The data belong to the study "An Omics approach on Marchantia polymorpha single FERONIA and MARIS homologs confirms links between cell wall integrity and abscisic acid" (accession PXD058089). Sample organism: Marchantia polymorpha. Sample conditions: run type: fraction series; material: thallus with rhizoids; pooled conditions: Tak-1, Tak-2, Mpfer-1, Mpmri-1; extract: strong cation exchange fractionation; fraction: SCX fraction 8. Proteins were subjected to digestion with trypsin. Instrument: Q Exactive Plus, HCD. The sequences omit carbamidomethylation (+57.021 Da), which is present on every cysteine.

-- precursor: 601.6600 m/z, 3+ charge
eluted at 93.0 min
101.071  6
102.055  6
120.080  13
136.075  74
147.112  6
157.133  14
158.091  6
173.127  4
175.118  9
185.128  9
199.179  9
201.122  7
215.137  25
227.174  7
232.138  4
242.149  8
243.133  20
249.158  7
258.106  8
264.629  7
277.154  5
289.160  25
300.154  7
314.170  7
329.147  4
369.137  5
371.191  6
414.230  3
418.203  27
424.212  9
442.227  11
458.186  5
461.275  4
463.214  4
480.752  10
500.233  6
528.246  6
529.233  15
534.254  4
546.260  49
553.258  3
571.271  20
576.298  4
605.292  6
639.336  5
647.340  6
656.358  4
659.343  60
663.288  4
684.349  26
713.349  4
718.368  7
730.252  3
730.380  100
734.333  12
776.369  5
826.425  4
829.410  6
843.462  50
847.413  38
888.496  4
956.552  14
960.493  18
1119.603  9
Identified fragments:
101.071 → imm. Q
102.055 → imm. E
136.075 → imm. Y
157.133 → AL-CO internal
158.091 → y1-NH3
175.118 → y1
185.128 → AL internal
199.179 → LI-CO internal
215.137 → a2
227.174 → LI internal
232.138 → y2
242.149 → LQ internal
243.133 → b2
249.158 → LY-CO internal
258.106 → QE internal
264.629 → y5-H2O²⁺
277.154 → LY internal
289.160 → y3
300.154 → DAL internal
314.170 → b3
329.147 → AADA internal
371.191 → LQE internal
418.203 → y4
442.227 → ALQE internal
461.275 → ALYL internal
463.214 → DALY internal
500.233 → b5
528.246 → y5-H2O
529.233 → y5-NH3
546.260 → y5
553.258 → b6-H2O
571.271 → b6
656.358 → a7
659.343 → y6
684.349 → b7
713.349 → y7-NH3
730.380 → y7
829.410 → b8-H2O
843.462 → y8
847.413 → b8
956.552 → y9
960.493 → b9
1119.603 → y10
Top candidate: IEAADALYLIALQEGGR
Probability: 0.99
Calculated mass: 1801.9574 Da
Matched intensity: 86%
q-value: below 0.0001